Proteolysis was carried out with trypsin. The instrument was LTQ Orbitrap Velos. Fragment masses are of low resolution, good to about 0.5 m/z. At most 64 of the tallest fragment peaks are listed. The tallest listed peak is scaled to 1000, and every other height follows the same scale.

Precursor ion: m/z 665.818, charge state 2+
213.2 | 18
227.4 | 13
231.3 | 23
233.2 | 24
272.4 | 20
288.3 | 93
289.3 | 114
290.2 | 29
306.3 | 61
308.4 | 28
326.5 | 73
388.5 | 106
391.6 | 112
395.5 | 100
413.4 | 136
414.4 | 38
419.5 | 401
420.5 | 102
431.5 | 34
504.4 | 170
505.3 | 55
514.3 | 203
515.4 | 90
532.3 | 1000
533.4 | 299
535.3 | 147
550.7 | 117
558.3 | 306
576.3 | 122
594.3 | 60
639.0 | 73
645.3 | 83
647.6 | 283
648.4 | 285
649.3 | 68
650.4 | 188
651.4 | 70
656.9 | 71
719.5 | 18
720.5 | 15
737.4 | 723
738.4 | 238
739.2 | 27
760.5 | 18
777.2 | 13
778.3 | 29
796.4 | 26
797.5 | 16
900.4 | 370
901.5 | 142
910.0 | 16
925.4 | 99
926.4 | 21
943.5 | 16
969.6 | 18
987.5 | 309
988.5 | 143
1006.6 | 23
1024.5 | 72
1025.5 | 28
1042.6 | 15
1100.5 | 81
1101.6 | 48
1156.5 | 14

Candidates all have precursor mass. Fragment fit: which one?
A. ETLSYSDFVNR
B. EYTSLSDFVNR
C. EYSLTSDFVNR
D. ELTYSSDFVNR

(A)
Matched b and y ions: 16 for A, 10 for B, 11 for C and 11 for D.

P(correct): 0.99
Marked peaks: 289.3 y2, 535.3 y4, 650.4 y5, 737.4 y6, 900.4 y7, 987.5 y8, 1100.5 y9, 550.7 y9++, 594.3 b5, 796.4 b7, 943.5 b8, 1156.5 b10, 213.2 b2-H2O, 413.4 b4-H2O, 576.3 b5-H2O, 778.3 b7-H2O, 925.4 b8-H2O, 1024.5 b9-H2O, 656.9 precursor-H2O++, 414.4 b4-H2O isotope, 651.4 y5 isotope, 738.4 y6 isotope, 797.5 b7 isotope, 901.5 y7 isotope, 926.4 b8-H2O isotope, 988.5 y8 isotope, 1025.5 b9-H2O isotope, 1101.6 y9 isotope